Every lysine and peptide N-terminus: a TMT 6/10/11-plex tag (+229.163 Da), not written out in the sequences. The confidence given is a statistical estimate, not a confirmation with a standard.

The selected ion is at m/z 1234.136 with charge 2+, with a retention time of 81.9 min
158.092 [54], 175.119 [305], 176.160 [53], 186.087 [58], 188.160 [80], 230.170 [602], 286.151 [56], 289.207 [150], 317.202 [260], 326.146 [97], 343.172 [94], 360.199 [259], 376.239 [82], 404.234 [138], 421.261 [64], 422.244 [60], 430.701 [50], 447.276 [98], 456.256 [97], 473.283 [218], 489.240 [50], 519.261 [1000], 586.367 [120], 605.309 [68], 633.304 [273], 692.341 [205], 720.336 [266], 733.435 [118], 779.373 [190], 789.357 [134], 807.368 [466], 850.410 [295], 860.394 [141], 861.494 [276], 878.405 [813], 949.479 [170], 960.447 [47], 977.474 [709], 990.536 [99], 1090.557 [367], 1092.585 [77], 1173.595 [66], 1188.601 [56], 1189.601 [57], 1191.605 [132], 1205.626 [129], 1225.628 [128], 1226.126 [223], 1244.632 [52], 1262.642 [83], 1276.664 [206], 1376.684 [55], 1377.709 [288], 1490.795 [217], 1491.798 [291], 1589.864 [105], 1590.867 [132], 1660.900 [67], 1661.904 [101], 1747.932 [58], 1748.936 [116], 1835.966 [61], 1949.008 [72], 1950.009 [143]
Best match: SSDNSSAVLTANTEQFIIGQR
Match probability: 0.99
Modifications: only the fixed ones; Chemical formula: C101[13C]4H172N29[15N]O38; Calculated mass: 2466.2553 Da; Bond coverage: 19 of 20; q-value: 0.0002; Taxon: Drosophila melanogaster; Measured neutral mass: 2466.257 Da; Order not shown by the fragments: G19-Q20
Ions assigned:
158.092 [54] = y1-NH3, 175.119 [305] = y1, 176.160 [53] = ?, 186.087 [58] = internal AN, 188.160 [80] = ?, 230.170 [602] = cleaved tag, 286.151 [56] = y2-NH3, 289.207 [150] = a1, 317.202 [260] = b1, 326.146 [97] = ?, 343.172 [94] = y3-NH3, 360.199 [259] = y3, 376.239 [82] = a2, 404.234 [138] = b2, 421.261 [64] = ?, 422.244 [60] = ?, 430.701 [50] = ?, 447.276 [98] = ?, 456.256 [97] = y4-NH3, 473.283 [218] = y4, 489.240 [50] = ?, 519.261 [1000] = b3, 586.367 [120] = y5, 605.309 [68] = a4, 633.304 [273] = b4, 692.341 [205] = a5, 720.336 [266] = b5, 733.435 [118] = y6, 779.373 [190] = a6, 789.357 [134] = b6-H2O, 807.368 [466] = b6, 850.410 [295] = a7, 860.394 [141] = b7-H2O, 861.494 [276] = y7, 878.405 [813] = b7, 949.479 [170] = a8, 960.447 [47] = b8-NH3, 977.474 [709] = b8, 990.536 [99] = y8, 1090.557 [367] = b9, 1092.585 [77] = ?, 1173.595 [66] = b10-H2O, 1188.601 [56] = y10-NH3, 1189.601 [57] = y10-NH3 isotope, 1191.605 [132] = b10, 1205.626 [129] = y10, 1225.628 [128] = precursor-NH3^2+, 1226.126 [223] = precursor-NH3^2+ isotope, 1244.632 [52] = b11-H2O, 1262.642 [83] = b11, 1276.664 [206] = y11, 1376.684 [55] = b12, 1377.709 [288] = y12, 1490.795 [217] = y13, 1491.798 [291] = y13 isotope, 1589.864 [105] = y14, 1590.867 [132] = y14 isotope, 1660.900 [67] = y15, 1661.904 [101] = y15 isotope, 1747.932 [58] = y16, 1748.936 [116] = y16 isotope, 1835.966 [61] = ?, 1949.008 [72] = y18, 1950.009 [143] = y18 isotope

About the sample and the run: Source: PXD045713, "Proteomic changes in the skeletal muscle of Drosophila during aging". Sample source (organism): Drosophila melanogaster. The sample: run type: fraction series; strain: w1118; material: thorax (skeletal muscle), male; mixed conditions: age 1 week and 8 weeks; fraction: 14. Enzyme: trypsin. Instrument: Orbitrap Fusion, HCD.